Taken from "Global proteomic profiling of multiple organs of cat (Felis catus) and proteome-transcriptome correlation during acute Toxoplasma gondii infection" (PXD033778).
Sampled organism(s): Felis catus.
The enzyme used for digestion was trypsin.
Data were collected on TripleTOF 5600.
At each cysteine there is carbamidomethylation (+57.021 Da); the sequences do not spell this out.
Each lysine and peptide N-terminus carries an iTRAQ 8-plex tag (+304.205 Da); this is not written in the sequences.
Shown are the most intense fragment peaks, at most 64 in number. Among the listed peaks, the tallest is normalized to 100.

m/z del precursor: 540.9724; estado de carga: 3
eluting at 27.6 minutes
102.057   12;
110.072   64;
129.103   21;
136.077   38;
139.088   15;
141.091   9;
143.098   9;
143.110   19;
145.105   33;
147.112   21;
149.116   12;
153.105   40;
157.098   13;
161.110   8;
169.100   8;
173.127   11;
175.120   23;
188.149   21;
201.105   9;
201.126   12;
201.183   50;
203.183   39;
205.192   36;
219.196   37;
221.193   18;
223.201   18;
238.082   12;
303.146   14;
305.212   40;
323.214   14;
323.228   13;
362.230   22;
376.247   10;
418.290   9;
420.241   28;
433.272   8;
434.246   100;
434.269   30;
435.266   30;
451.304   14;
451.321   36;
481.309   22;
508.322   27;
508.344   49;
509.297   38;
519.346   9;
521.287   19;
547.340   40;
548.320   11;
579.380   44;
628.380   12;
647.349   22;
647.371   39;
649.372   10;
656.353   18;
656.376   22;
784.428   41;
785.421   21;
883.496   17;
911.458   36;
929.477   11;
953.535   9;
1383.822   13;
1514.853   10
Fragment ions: 451.321 [y1 +K], 508.344 [y2 +G], 579.380 [y3 +A], 656.376 [b3 +GFF], 785.421 [b4 +E], 929.477 [b6 +GS], 911.458 [b6-H2O], 481.309 [a2], 628.380 [a3], 102.057 [imm E], 305.212 [intact tag]
Peptide matches:
#1 GFFEGSIAGK, very high, 99%
Chemical formula: C61[13C]14H117N17[15N]2O20
Mass error: -11.0 ppm
Intensity explained: 20%
Backbone bonds with an ion: 6 of 9
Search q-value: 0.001
From protein: Coatomer subunit alpha (COPA, A0ABI7WVH3)
Protein's organism: Felis catus
Measured neutral mass: 1619.895 Da
Stretches of unproven order: G1-F3, G5-S6